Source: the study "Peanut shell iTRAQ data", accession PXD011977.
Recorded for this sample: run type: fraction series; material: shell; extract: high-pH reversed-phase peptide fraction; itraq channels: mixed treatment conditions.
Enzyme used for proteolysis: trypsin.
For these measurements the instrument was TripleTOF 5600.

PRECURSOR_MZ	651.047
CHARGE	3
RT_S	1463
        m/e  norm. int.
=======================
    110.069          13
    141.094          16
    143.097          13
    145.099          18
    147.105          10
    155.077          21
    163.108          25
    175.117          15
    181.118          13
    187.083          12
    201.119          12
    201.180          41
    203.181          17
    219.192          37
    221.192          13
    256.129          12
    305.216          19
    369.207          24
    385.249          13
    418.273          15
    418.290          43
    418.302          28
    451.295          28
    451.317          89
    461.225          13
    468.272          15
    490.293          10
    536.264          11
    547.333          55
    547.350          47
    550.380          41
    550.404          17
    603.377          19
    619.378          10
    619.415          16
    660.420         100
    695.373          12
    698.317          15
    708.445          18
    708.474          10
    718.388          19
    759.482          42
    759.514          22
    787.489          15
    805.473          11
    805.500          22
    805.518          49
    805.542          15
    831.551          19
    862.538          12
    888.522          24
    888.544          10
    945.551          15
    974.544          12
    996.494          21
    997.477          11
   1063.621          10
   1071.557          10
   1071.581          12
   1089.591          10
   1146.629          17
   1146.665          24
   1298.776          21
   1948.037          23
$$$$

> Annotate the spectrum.
256.129 -> int. PGT; 418.302 -> b1; 451.317 -> y1; 547.333 -> b2; 550.380 -> y2; 660.420 -> b3; 708.445 -> y4; 759.482 -> b4; 787.489 -> y5-H2O; 805.500 -> y5; 862.538 -> y6; 888.544 -> b5; 945.551 -> b6; 1063.621 -> y9; 1071.581 -> b8-H2O; 1089.591 -> b8; 1146.629 -> b9

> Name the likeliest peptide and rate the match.
1) [iTRAQ8plex]-IEIVEGSGGPGTVK[iTRAQ8plex] (firm)

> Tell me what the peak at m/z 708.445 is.
Ion y4 is the peak at m/z 708.445: the last 4 residues (GTVK), charge 1+.

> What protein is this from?
Bet v I/Major latex protein domain-containing protein (Ahy_B04g070188, A0A444ZFF7), residues 41 to 54.

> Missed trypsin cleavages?
Zero.